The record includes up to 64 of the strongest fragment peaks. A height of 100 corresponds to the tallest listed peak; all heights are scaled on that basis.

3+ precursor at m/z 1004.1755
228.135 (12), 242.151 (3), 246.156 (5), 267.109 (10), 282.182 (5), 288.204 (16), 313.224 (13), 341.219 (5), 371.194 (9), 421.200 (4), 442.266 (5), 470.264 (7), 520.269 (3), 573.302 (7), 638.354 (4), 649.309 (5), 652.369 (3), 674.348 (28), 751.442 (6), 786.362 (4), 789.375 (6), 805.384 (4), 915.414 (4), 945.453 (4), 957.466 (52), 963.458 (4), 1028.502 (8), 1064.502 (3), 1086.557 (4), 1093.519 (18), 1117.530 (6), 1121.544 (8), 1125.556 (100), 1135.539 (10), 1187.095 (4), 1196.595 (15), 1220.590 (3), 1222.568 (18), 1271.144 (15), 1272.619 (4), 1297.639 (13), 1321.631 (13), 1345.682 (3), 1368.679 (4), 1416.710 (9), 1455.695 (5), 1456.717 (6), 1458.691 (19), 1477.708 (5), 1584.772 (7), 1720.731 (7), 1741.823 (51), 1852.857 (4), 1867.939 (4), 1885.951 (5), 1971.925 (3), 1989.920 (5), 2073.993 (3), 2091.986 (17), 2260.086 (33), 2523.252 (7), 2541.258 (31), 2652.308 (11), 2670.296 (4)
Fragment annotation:
  246.156 y2
  573.302 y5
  674.348 y6
  789.375 y7
  957.466 y9
  1028.502 y10
  1125.556 y11
  1196.595 y12
  1297.639 y13
  1368.679 y14
  1455.695 y15
  1584.772 y16
  2091.986 y21
  2260.086 y23
  1187.095 y24 2+
  2541.258 y26
  1271.144 y26 2+
  2670.296 y27
  228.135 b3
  341.219 b4
  470.264 b5
  638.354 b7
  751.442 b8
  1885.951 b20
  2073.993 y21-H2O
  1121.544 y23-H2O 2+
  2523.252 y26-H2O
  2652.308 y27-H2O
  1867.939 b20-H2O
  313.224 a4
  442.266 a5
  242.151 internal AGI
  282.182 internal PAL
  371.194 internal AGIE
What it could be: {"VAGIEPALPAPTHTAESATAPAPADTPTEAR": "99%"}
Mods: none
Bonds covered: 18 of 30
Protein's organism: Streptomyces rimosus
Observed mass: 3009.505 Da

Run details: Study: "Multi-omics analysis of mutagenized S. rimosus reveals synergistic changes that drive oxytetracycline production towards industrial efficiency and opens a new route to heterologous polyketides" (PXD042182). Derived from Streptomyces rimosus subsp. rimosus. Sample details: material: cells. Protein digestion was performed with trypsin. Spectra were acquired on Q Exactive HF. Fragments with a clear isotope pattern were recalculated as singly charged ions.